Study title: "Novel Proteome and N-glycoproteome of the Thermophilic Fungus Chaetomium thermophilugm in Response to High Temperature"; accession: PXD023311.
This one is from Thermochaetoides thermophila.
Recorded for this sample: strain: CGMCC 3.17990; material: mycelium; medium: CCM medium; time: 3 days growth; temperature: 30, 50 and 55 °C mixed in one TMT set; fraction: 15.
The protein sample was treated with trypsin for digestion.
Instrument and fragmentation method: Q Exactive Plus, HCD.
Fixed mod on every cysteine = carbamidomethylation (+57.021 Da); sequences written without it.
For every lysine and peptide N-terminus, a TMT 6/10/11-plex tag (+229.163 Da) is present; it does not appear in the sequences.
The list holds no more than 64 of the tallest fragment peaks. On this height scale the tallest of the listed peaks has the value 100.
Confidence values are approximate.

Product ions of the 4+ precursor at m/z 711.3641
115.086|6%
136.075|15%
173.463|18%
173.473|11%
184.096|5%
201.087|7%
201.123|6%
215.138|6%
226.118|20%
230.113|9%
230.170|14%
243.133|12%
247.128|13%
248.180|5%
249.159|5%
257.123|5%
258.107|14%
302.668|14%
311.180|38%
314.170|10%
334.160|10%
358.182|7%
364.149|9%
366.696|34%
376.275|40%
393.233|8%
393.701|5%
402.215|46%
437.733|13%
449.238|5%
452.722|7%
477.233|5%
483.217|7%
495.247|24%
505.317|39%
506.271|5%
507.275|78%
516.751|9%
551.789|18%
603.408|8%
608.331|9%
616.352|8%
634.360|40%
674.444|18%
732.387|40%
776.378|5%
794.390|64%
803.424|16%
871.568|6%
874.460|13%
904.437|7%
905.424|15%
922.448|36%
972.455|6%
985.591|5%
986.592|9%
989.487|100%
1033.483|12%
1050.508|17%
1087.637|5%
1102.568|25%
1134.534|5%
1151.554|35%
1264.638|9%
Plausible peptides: {"YNPQAADILEAYLTQQCEEK": "secure"}
Molecular formula: C119[13C]8H198N28[15N]2O41S; Monoisotopic mass: 2841.4261 Da; Precursor mass error: +0.4 ppm; Backbone bonds with an ion: 15 of 19; Protein's organism: Chaetomium thermophilum; Observed mass: 2841.427 Da
Peak labels: imm. Y 136.075, internal EA 201.087, internal LT 215.138, internal PQ 226.118, internal TQ 230.113, tag ion 230.170, internal LE 243.133, internal QQ 257.123, internal AAD 258.107, internal LEA 314.170, internal EAY 364.149, y1 376.275, b1 393.233, internal AYLT 449.238, y5-H2O²⁺ 452.722, internal LEAY 477.233, internal PQAAD 483.217, y2 505.317, b2 507.275, y6-H2O²⁺ 516.751, y3-H2O 616.352, y3 634.360, b4 732.387, y4-H2O 776.378, y4 794.390, b5 803.424, b6 874.460, y5-H2O 904.437, y5-NH3 905.424, y5 922.448, b7-NH3 972.455, b7 989.487, y6-NH3 1033.483, y6 1050.508, b8 1102.568, y7-NH3 1134.534, y7 1151.554, y8 1264.638